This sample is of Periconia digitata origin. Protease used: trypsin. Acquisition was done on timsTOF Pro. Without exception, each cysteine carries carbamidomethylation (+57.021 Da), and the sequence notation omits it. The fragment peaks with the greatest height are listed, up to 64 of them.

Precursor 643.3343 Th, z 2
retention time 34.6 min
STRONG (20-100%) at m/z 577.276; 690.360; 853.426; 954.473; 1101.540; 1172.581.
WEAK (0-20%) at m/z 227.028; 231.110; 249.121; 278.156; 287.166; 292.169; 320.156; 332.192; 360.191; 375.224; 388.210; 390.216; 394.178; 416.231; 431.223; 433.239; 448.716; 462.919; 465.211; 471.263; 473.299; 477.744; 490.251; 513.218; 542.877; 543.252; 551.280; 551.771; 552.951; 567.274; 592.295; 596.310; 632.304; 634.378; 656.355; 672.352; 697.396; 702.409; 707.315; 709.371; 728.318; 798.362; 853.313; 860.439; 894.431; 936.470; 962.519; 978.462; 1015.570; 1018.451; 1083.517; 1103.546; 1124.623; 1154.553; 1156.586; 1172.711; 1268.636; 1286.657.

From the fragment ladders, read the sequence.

Charge 2+ and m/z 643.3343 put the neutral mass of the precursor at 1284.654 Da.

Beginning at water plus a proton (19.018), read the y ions from the C-terminus:
y ion 375.224: +356.206 = a gap, left open
y ion 490.251: +115.027 = D
y ion 577.276: +87.025 = S
y ion 690.360: +113.084 = L/I
y ion 853.426: +163.066 = Y
y ion 954.473: +101.047 = T
y ion 1101.540: +147.067 = F
y ion 1172.581: +71.041 = A
Remaining mass between the last y ion and MH+: 113.08 = L/I

b ladder from the N-terminus, baseline proton = 1.007:
b ion 332.192: +331.185 = a gap, left open
b ion 433.239: +101.047 = T
b ion 596.310: +163.071 = Y

Result: LAFTYLSD{356.206}, incomplete where a mass is shown. Any L could be I.

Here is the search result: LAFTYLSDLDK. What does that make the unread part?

356.206 Da is LDK, whose residues add up to 356.206.
The whole peptide comes to 1284.660 Da, against 1284.654 measured.

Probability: 99%
Matched peaks: 375.224 is y3, 490.251 is y4, 577.276 is y5, 690.360 is y6, 853.426 is y7, 954.473 is y8, 477.744 is y8 2+, 1101.540 is y9, 551.280 is y9 2+, 1172.581 is y10, 332.192 is b3, 433.239 is b4, 596.310 is b5, 672.352 is y6-H2O, 936.470 is y8-H2O, 1083.517 is y9-H2O, 1154.553 is y10-H2O, 231.110 is FT-H2O internal, 249.121 is FT internal, 320.156 is AFT internal